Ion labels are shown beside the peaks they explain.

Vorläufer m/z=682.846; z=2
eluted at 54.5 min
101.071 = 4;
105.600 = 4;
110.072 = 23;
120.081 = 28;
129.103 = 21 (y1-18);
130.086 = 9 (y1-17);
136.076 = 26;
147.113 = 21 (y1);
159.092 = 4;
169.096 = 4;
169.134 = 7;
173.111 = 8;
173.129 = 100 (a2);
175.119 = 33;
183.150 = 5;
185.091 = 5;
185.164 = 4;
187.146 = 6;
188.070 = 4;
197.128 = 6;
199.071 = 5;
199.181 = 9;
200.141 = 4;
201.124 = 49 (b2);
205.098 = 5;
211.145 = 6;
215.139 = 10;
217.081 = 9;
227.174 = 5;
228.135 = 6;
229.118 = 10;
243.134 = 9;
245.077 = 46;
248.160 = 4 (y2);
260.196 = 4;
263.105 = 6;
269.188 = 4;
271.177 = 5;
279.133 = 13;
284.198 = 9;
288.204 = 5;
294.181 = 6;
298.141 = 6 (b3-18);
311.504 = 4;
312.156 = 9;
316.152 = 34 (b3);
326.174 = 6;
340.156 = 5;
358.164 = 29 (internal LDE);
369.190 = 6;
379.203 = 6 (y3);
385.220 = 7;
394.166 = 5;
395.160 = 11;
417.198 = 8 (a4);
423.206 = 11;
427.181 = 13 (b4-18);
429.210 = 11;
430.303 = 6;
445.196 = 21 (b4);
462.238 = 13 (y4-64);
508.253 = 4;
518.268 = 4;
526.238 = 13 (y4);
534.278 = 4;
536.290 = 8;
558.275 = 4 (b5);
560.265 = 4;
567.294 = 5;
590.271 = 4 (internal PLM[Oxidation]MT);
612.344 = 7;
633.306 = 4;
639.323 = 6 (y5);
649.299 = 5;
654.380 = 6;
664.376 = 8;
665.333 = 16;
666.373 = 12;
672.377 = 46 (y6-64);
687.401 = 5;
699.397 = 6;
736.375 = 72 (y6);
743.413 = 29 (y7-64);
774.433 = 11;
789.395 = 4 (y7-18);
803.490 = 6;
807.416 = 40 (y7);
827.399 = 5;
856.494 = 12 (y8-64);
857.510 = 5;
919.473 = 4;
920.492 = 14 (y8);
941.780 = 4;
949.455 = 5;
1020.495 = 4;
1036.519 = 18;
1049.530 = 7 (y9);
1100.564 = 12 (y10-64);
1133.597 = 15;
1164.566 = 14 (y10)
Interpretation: SLDELAPLM[Oxidation]MTK (95%)
Modifications: oxidation on M9 | Calculated monoisotopic mass: 1363.6727 Da | Intensity explained: 50% | Bonds covered: 10 of 11 | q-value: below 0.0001 | Observed mass: 1363.677 Da

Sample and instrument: Biological source: Saccharomyces cerevisiae. Percoll-gradient purified mitochondria from YPGlyA-grown cells, guanidine lysis, acetone precipitation, tryptic digestion; Evosep One with Orbitrap Exploris 480, DDA positive mode; searches include phosphoadenosine (HKSTY) and phosphorylation variable modifications. Sample details: material: mitochondria; genotype: wild type; method: Orbitrap Exploris 480, DDA positive mode. Protease for the digest: trypsin. The peptide ions were fragmented by HCD.